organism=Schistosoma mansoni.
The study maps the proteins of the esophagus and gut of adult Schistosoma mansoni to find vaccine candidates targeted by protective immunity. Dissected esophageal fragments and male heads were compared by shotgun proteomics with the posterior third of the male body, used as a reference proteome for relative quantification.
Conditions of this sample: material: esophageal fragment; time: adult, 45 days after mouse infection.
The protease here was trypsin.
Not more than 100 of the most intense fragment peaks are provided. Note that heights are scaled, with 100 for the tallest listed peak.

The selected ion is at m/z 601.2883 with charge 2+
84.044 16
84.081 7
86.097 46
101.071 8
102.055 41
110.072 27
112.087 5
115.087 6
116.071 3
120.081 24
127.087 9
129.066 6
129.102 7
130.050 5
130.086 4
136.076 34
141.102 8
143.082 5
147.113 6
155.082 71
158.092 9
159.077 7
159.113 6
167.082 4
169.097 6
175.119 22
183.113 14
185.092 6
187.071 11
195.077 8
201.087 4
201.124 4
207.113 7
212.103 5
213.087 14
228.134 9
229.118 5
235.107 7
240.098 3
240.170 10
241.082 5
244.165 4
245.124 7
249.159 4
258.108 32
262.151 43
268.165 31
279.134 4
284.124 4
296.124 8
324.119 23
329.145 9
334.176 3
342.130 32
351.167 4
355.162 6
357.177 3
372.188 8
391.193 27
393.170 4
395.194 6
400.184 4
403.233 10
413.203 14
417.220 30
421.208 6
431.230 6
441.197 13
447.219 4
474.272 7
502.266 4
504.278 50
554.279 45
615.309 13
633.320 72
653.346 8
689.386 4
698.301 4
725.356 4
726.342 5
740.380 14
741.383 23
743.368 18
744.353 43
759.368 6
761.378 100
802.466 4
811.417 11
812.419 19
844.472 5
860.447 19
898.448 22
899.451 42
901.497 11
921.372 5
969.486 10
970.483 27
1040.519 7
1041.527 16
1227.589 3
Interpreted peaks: {"y1+": 175.119, "y2+": 262.151, "y3+": 391.193, "y4+": 504.278, "y5+": 633.320, "y6+": 761.378, "y7+": 860.447, "b2+": 213.087, "b3+": 342.130, "b4+": 441.197, "b6+": 698.301, "y1-NH3+": 158.092, "y2-NH3+": 245.124, "y5-H2O+": 615.309, "y6-H2O+": 743.368, "y6-NH3+": 744.353, "y6-H2O++": 372.188, "b2-H2O+": 195.077, "b3-H2O+": 324.119, "a1+": 84.044, "a2+": 185.092, "a4+": 413.203, "int. EV-CO": 201.124, "int. VQ": 228.134, "int. EV": 229.118, "int. QE-H2O": 240.098, "int. QE": 258.108, "int. EVQ": 357.177, "imm(L/I)": 86.097, "imm(Q)": 101.071, "imm(E)": 102.055, "imm(R-NH3)": 112.087}
Ranking:
* [-17.0265]-QTEVQELESR	confident, 99%
Modified residues: cyclisation to pyroglutamate on the N-terminus
Theoretical neutral mass: 1200.5622 Da
Mass error: -0.2 ppm
Explained intensity: 49%
Cleavages seen: 8 of 9